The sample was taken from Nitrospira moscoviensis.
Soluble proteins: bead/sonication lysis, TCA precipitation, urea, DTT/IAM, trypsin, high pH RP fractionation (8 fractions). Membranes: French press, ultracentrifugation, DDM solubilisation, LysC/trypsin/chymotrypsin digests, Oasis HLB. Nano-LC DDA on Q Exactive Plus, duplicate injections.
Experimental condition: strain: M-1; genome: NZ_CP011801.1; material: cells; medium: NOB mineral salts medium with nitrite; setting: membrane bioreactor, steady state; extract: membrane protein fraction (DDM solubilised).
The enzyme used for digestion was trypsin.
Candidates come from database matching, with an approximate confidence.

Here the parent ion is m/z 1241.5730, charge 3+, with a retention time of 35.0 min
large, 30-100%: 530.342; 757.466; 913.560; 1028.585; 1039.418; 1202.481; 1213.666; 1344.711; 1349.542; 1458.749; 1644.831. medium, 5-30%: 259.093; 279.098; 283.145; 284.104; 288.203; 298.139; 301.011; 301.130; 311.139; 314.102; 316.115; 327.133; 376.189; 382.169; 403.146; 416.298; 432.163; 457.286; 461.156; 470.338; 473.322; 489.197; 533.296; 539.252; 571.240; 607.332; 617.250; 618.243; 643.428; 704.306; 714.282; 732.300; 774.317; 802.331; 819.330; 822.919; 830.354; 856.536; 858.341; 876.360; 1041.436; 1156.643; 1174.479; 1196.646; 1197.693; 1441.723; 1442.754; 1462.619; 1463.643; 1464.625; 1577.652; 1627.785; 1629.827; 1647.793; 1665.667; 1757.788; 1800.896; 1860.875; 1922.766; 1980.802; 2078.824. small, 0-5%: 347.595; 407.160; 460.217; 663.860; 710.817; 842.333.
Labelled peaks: 288.203 is y2; 416.298 is y3; 473.322 is y4; 530.342 is y5; 643.428 is y6; 757.466 is y7; 856.536 is y8; 913.560 is y9; 457.286 is y9^2; 1028.585 is y10; 1156.643 is y11; 1213.666 is y12; 607.332 is y12^2; 1344.711 is y13; 1458.749 is y14; 1644.831 is y15; 822.919 is y15^2; 1800.896 is y17; 279.098 is b2; 407.160 is b3; 732.300 is b6; 819.330 is b7; 876.360 is b8; 1039.418 is b9; 1202.481 is b10; 1349.542 is b11; 1462.619 is b12; 1577.652 is b13; 1922.766 is b16; 1196.646 is y12-17; 663.860 is y13-18^2; 1441.723 is y14-17; 1627.785 is y15-17; 714.282 is b6-18; 858.341 is b8-18; 704.306 is a6; 1174.479 is a10; 259.093 is int(EE); 283.145 is int(YF-28); 301.130 is int(WN); 311.139 is int(YF); 316.115 is int(EEG); 327.133 is int(YY); 376.189 is int(FID); 403.146 is int(SEEG); 539.252 is int(YFID)
Match: YDQTSHSGYYFIDSEEGVWNMGQDGVNLGGKIR
Confidence: 99%
Mods: none | Source protein: Glutamine synthetase (glnA, A0A0K2G9R8) | Protein's organism: Nitrospira moscoviensis | Residues whose order the peaks leave open: Y1-D2, T4-H6, S14-E16, G17-V18, I32-R33